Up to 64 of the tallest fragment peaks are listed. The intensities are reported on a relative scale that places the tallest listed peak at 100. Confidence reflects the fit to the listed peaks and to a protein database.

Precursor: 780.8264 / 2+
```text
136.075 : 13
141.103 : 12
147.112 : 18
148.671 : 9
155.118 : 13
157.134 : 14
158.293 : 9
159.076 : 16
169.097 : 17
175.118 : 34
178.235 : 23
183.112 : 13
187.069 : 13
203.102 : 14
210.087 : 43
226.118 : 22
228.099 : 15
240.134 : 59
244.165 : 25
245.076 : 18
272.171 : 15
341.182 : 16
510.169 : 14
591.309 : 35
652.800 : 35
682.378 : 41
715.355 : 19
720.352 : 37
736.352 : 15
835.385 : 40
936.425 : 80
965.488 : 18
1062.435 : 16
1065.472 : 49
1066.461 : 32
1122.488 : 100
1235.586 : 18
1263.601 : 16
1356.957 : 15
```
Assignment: ASS[Phospho]LGETDESSELR
How sure: highly likely
Competing matches: none
Modifications: phosphorylation on S3; Molecular formula: C58H98N17O31P; Theoretical neutral mass: 1559.6352 Da; Precursor mass error: +1.9 ppm; Share of listed intensity explained: 50%; Bonds covered: 9 of 13; Source protein: Serine/threonine-protein kinase N2 (Pkn2, Q8BWW9); Protein's organism: Mus musculus; Neutral mass: 1559.638 Da
Matched peaks:
159.076,b2
175.118,y1
187.069,int. GE
228.099,b3-H3PO4
245.076,int. DE
341.182,b4-H3PO4
591.309,y5
652.800,y12-H3PO4++
720.352,y6
835.385,y7
936.425,y8
1065.472,y9
1122.488,y10
1235.586,y11

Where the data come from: The sample originates from Mus musculus. Recorded for this sample: strain: C57; material: sensorimotor cortex homogenate; treatment: alpha-synuclein preformed fibrils; time: 3 months post-injection; extract: phosphopeptide enrichment (PolyMAC). Digestion protease: trypsin. MS2 spectra: HCD, acquired on Orbitrap Fusion Lumos.